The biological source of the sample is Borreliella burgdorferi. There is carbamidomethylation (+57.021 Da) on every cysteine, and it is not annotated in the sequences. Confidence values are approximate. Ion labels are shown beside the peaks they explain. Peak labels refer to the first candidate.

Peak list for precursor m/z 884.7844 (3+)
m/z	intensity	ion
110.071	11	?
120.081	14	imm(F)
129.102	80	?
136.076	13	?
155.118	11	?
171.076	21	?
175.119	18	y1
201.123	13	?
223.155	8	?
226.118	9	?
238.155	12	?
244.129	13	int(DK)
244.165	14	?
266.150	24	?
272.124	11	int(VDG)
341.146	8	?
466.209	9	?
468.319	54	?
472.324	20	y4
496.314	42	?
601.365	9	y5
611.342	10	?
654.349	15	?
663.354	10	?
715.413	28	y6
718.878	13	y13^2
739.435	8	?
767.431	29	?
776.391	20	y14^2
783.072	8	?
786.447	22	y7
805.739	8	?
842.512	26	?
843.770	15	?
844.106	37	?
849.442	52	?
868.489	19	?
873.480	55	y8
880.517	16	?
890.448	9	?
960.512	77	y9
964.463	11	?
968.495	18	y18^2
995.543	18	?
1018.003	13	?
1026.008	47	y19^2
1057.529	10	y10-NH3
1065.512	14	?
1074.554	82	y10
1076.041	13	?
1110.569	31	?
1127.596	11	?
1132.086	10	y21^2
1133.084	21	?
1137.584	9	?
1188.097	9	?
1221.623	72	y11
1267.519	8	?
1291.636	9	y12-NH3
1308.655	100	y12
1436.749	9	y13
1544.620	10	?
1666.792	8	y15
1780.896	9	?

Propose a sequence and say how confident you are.
1. [+42.0106]-ISM[+15.9949]LVDGVLDDKSFNSSANEALLR | 90%

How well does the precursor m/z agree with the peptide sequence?
The calculated m/z equals 884.7777; accordingly, the error equals +7.6 ppm.

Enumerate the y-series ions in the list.
y1, y4, y5, y6, y7, y8, y9, y10, y11, y12, y13, y14, y15, y18, y19 and y21.

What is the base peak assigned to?
The ion observed at m/z 1308.655 is y12. It represents the last 12 residues (SFNSSANEALLR), charge 1+.